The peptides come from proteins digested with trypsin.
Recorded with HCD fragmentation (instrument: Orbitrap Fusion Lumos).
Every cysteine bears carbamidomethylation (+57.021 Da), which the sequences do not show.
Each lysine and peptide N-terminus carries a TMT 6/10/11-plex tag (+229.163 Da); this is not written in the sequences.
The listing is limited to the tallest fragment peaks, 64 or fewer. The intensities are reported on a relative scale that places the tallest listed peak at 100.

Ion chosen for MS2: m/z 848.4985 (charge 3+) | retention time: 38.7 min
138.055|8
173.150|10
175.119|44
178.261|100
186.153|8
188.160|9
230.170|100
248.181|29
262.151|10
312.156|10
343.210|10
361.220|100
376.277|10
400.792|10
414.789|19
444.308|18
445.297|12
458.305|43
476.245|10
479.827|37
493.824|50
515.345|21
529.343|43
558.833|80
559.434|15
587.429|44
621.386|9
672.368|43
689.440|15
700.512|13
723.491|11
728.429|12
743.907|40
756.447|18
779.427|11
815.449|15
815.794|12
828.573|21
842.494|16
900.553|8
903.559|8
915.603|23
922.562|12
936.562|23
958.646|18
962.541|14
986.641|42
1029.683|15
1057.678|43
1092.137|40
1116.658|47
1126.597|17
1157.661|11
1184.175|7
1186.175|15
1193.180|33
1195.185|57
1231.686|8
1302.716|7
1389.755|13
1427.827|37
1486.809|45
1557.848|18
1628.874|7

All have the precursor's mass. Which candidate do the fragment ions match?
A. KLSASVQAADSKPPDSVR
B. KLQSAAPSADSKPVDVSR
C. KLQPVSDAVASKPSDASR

Best fit: B
Totals of matched b and y ions: 6 for A, 29 for B and 6 for C.

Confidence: 99%
Annotated peaks:
175.119: y1
230.170: whole tag
262.151: y2
312.156: internal PVD
343.210: y3-H2O
361.220: y3
414.789: b3²⁺
445.297: internal SK
458.305: b4²⁺
476.245: y4
493.824: b5²⁺
529.343: b6²⁺
558.833: y8²⁺
559.434: a1
587.429: b1
621.386: b8²⁺
672.368: y6
700.512: b2
743.907: y12²⁺
779.427: y13²⁺
815.449: internal PSADSK
828.573: b3
842.494: prec-H2O³⁺
915.603: b4
936.562: b12²⁺
958.646: a5
986.641: b5
1029.683: a6
1057.678: b6
1092.137: b15²⁺
1116.658: y8
1231.686: y9
1302.716: y10
1389.755: y11
1427.827: b10
1486.809: y12
1557.848: y13
1628.874: y14